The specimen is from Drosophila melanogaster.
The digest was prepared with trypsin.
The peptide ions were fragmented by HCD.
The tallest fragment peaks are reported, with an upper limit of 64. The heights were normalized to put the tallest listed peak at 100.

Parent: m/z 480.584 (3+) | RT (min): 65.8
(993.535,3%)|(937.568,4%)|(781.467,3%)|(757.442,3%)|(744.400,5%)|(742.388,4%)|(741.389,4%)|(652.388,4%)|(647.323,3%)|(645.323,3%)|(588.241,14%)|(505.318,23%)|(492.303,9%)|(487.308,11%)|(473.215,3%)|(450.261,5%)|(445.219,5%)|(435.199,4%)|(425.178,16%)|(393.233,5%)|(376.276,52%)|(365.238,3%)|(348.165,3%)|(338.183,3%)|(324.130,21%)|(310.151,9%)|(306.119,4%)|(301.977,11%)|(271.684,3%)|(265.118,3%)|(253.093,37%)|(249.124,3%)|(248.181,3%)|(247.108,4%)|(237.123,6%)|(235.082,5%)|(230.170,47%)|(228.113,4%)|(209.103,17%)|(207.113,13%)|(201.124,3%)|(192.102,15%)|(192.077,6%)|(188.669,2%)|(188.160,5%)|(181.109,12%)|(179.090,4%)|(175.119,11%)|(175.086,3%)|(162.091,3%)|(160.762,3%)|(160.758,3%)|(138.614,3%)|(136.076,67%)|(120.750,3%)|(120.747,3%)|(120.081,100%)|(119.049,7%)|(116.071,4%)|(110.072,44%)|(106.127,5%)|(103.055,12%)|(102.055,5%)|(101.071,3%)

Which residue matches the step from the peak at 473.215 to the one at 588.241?
The gap comes to 115.026. The residue that fits is aspartate (D), residue mass 115.027.

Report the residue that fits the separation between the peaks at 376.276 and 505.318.
For a gap of 129.042, the match is glutamate (E), with residue mass 129.043.

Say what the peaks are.
y1 376.276 | y2 505.318 | y3 652.388 | b2 265.118 | b4 473.215 | b5 588.241 | y2-18 487.308 | b2-18 247.108 | a2 237.123 | a4 445.219 | int AH-28 181.109 | int IS 201.124 | int AH 209.103 | int HD 253.093 | int TAH 310.151 | int AHD 324.130 | int TAHD 425.178 | imm E 102.055 | imm H 110.072 | imm F 120.081 | imm Y 136.076 | tag ion 230.170

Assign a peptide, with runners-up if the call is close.
1) YTAHDISFEK[TMT6plex] (prob. 99%)

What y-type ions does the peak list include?
y1, y2 and y3.

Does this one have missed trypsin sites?
Missed cleavages: none.

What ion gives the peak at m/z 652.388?
m/z 652.388: y3, the last 3 residues (FEK), charge 1+.